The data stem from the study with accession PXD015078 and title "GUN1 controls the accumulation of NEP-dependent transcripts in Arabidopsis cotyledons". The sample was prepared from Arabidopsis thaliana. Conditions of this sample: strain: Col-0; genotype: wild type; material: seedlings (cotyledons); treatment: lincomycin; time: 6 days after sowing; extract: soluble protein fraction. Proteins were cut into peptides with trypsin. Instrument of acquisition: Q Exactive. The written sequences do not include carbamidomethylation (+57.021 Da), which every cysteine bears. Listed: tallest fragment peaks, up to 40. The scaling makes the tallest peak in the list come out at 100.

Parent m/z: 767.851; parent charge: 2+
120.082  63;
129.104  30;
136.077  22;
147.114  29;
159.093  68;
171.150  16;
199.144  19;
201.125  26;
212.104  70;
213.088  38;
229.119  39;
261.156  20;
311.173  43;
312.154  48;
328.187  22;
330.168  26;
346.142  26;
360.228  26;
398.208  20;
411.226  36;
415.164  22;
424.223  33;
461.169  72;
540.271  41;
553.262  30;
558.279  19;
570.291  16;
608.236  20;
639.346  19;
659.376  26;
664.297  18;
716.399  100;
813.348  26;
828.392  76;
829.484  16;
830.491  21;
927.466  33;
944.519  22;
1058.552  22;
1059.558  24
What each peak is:
147.114	y1
261.156	y3
424.223	y4
553.262	y5
828.392	y7
927.466	y8
346.142	b3
461.169	b4
608.236	b5
129.104	y1-H2O
664.297	y6-NH3
120.082	imm. F
136.077	imm. Y
Ranked matches:
1. [Glu->pyro-Glu]-EYADFVFQEYGGK (likely)
Observed mass: 1533.687 Da